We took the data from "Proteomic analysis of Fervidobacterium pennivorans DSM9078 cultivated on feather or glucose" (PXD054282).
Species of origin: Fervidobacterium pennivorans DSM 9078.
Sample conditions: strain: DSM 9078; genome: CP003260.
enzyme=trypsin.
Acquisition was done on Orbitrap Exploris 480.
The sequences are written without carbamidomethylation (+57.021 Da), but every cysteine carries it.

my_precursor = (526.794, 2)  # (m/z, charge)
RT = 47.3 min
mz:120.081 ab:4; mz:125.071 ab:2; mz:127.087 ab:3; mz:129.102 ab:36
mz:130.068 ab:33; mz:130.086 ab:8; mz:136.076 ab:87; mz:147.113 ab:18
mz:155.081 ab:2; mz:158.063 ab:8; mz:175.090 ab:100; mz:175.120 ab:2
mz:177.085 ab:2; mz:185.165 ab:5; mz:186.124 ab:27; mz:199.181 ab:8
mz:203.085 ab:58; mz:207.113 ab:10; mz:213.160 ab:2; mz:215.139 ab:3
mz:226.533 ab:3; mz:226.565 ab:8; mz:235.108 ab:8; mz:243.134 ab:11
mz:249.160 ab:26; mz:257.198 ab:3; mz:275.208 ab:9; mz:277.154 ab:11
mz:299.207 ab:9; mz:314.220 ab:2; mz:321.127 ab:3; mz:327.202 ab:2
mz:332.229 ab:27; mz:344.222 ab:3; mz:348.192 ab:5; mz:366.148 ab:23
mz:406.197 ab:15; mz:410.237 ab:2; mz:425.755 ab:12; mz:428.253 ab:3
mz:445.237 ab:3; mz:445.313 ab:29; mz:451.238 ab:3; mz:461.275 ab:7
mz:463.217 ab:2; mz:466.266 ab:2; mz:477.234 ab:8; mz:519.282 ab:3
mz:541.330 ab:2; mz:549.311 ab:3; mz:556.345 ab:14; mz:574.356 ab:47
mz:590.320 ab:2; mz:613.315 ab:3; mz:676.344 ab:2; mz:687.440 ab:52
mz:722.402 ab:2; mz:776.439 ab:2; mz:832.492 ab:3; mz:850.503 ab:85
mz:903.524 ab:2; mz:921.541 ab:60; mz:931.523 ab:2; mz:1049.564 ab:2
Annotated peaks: 175.090 (a2); 136.076 (Imm-Y); 850.503 (y7); 921.541 (y8); 203.085 (b2); 687.440 (y6); 574.356 (y5); 129.102 (y1-H2O); 445.313 (y4); 186.124 (int. GK); 332.229 (y3); 249.160 (int. YI-CO); 366.148 (b3); 147.113 (y1); 406.197 (int. YIE); 556.345 (y5-H2O); 425.755 (y7 2+); 243.134 (int. IE); 277.154 (int. YI); 207.113 (int. AY-CO); 275.208 (y2); 299.207 (int. IGK); 477.234 (int. AYIE); 130.086 (y1-NH3); 235.108 (int. AY); 461.275 (y8 2+); 348.192 (int. AYI); 832.492 (y7-H2O); 344.222 (y6 2+); 215.139 (int. IE-CO); 428.253 (int. EIGK); 257.198 (y2-H2O); 519.282 (int. YIEI); 314.220 (y3-H2O); 903.524 (y8-H2O)
Leading candidate: MAYIEIGKK
Match confidence: 0.99
Mods: none; Formula: C48H81N11O13S; Theoretical neutral mass: 1051.5736 Da; Intensity explained: 87%; Bonds covered: 8 of 8; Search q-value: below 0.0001; Protein: L-glutamate gamma-semialdehyde dehydrogenase (Ferpe_1995, H9UEV0); Residues: 380-388; Observed mass: 1051.573 Da